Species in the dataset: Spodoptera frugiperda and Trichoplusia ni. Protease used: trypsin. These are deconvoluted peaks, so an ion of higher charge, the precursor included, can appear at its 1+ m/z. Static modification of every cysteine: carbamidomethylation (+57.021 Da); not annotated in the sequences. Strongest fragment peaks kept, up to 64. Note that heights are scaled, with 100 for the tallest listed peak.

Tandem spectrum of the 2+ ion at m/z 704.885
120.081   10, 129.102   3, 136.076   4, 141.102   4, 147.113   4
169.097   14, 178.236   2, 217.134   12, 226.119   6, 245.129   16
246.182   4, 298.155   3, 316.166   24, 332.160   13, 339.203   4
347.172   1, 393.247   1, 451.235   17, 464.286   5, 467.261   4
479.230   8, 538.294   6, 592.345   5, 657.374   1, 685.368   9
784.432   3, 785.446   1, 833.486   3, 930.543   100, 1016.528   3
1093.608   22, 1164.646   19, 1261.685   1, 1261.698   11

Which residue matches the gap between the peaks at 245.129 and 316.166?
Gap: 71.037 | Match: alanine (A) | Residue mass: 71.037

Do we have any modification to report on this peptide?
No reportable modification.

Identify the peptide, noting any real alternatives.
FPAYPQIQAFVK
How sure: 0.99
Other possibilities: n/a

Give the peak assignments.
* 147.113 = y1
* 246.182 = y2
* 393.247 = y3
* 464.286 = y4
* 592.345 = y5
* 833.486 = y7
* 930.543 = y8
* 1093.608 = y9
* 1164.646 = y10
* 1261.698 = y11
* 245.129 = b2
* 316.166 = b3
* 479.230 = b4
* 1016.528 = b9
* 129.102 = y1-H2O
* 298.155 = b3-H2O
* 217.134 = a2
* 451.235 = a4
* 141.102 = PA-CO internal
* 169.097 = PA internal
* 226.119 = PQ internal
* 332.160 = PAY internal
* 339.203 = PQI internal
* 347.172 = QAF internal
* 467.261 = PQIQ internal
* 685.368 = PQIQAF internal
* 120.081 = immonium F
* 136.076 = immonium Y

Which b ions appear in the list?
b2, b3, b4 and b9.

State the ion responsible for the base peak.
The ion y8 gives the peak at m/z 930.543; it corresponds to the last 8 residues (PQIQAFVK), charge 1+.